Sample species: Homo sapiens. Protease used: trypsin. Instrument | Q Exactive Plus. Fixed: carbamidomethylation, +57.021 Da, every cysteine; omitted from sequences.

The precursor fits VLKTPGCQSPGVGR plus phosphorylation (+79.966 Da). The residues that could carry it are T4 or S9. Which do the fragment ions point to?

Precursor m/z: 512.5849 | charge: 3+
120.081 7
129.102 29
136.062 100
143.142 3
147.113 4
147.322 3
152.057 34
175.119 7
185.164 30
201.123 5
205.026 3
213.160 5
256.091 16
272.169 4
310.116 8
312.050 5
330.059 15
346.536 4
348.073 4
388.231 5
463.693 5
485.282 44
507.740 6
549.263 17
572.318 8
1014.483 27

The fragment evidence, y10^2+ at 507.740, y6 at 572.318 and y10 at 1014.483, agrees with T4 but not with S9. The location is T4: VLKT[Phospho]PGCQSPGVGR.

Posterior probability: 99%
Marked peaks: 175.119 = y1 | 388.231 = y4 | 485.282 = y5 | 572.318 = y6 | 1014.483 = y10 | 507.740 = y10^2+ | 213.160 = b2 | 549.263 = y11-H3PO4^2+ | 185.164 = a2